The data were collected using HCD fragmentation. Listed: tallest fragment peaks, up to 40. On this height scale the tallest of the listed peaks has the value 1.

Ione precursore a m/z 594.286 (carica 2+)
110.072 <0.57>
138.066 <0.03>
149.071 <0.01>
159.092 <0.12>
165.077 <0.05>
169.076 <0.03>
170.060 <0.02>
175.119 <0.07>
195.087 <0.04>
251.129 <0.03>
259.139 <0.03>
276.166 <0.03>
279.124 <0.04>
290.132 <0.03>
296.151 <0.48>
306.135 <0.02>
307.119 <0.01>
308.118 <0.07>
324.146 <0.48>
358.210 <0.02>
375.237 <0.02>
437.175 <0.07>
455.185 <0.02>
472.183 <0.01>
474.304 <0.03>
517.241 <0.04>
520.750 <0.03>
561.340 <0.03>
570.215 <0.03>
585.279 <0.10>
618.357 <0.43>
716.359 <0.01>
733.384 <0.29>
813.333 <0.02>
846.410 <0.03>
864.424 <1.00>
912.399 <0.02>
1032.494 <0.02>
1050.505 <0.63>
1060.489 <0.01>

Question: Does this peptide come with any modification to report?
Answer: No modification to report.

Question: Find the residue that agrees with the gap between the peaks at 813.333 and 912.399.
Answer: The match is valine (V): gap 99.066, residue mass 99.068.

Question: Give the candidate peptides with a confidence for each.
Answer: HWMDGSVVTR
Match confidence: 99%
Other candidates: n/a

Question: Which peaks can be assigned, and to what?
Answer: y8 864.424; y9 1050.505; Imm-H 110.072; a2 296.151; b2 324.146; y6 618.357; y7 733.384; Imm-W 159.092; prec-H2O^2+ 585.279; y1 175.119; b3-H2O 437.175; y9-NH3^2+ 517.241; b4 570.215; y2-NH3 259.139; y4 474.304; y8-H2O 846.410; y2 276.166; y5 561.340; y3 375.237; b3 455.185; b2-H2O 306.135; y3-NH3 358.210; b7 813.333; b8 912.399; y9-H2O 1032.494; y7-NH3 716.359

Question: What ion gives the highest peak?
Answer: m/z 864.424 represents y8, namely the last 8 residues (MDGSVVTR), charge 1+.

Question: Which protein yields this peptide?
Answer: Vitamin K-dependent protein Z (PROZ, P22891), residues 350 to 359.

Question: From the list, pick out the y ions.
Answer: y1, y2, y3, y4, y5, y6, y7, y8 and y9.